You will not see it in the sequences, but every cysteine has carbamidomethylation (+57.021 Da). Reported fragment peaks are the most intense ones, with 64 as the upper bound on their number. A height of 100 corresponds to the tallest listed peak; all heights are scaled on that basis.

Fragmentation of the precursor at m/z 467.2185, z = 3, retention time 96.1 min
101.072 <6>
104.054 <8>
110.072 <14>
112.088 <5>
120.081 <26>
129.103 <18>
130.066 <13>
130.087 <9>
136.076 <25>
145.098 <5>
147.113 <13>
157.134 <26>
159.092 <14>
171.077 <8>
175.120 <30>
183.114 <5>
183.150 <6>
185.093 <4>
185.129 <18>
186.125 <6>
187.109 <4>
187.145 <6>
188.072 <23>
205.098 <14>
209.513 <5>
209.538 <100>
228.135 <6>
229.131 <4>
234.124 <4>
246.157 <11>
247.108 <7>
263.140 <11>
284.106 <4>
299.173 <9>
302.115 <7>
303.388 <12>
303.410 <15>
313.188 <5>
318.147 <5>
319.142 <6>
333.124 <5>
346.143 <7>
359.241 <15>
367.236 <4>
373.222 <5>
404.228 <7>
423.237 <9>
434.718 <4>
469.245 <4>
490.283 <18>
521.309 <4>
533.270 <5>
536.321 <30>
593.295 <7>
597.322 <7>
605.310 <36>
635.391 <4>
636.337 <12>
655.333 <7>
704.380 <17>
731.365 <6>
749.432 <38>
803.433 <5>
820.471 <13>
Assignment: EYACTAVDMIAR (confidence 99%)
Modifications: only the fixed ones
Formula: C58H94N16O20S2
Error: +4.6 ppm
Explained intensity: 23%
Species: Drosophila melanogaster
Neutral mass: 1398.634 Da
Residues the ladder does not order: E1-A6
Fragment ions: y5 (605.310); y1 (175.120); Imm-Y (136.076); y4 (490.283); y6 (704.380); y3 (359.241); y2 (246.157); Imm-M (104.054); b3-H2O (346.143); Imm-R-NH3 (112.088); internal ACT (333.124); y2-NH3 (229.131)
Probable co-eluting peptide: LANVLFTR [z=2] - b2 (185.129); b3 (299.173); y3 (423.237); y4 (536.321); y5 (635.391); y6 (749.432); y7 (820.471)

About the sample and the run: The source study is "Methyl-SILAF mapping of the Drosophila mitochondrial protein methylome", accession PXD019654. In terms of species, the sample is from Drosophila melanogaster. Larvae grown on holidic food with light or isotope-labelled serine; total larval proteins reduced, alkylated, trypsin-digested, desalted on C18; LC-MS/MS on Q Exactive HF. Digestion protease: trypsin. Spectra were acquired by HCD fragmentation.